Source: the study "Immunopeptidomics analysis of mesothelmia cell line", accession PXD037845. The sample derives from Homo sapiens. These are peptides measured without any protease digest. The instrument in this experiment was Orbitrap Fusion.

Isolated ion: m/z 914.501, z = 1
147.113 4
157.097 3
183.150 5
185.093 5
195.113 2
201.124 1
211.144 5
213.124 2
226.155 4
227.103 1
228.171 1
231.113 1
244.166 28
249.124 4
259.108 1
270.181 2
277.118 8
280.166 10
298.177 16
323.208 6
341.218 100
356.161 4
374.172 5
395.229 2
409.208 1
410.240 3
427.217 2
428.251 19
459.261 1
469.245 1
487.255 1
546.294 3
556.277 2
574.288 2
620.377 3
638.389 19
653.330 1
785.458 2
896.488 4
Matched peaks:
* 147.113 = y1
* 244.166 = y2
* 341.218 = y3
* 428.251 = y4
* 638.389 = y6
* 785.458 = y7
* 277.118 = b2
* 374.172 = b3
* 487.255 = b4
* 574.288 = b5
* 226.155 = y2-H2O
* 323.208 = y3-H2O
* 410.240 = y4-H2O
* 620.377 = y6-H2O
* 469.245 = b4-H2O
* 556.277 = b5-H2O
* 653.330 = b6-H2O
* 249.124 = a2
* 459.261 = a4
* 546.294 = a5
* 896.488 = p-H2O
* 157.097 = SP-CO internal
* 183.150 = PL-CO internal
* 185.093 = SP internal
* 195.113 = PP internal
* 201.124 = LS internal
* 211.144 = PL internal
* 280.166 = PLS-H2O internal
* 298.177 = PLS internal
* 395.229 = PLSP internal
Match: EFPLSPPK 99%
Modifications: none; Calculated monoisotopic mass: 913.4909 Da; Explained intensity: 94%; Bond coverage: 7 of 7; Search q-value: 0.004; Protein: Stathmin (STMN1, P16949); Position in protein: 34-41; Species: Homo sapiens; Precursor neutral mass: 913.494 Da; Stretches of unproven order: none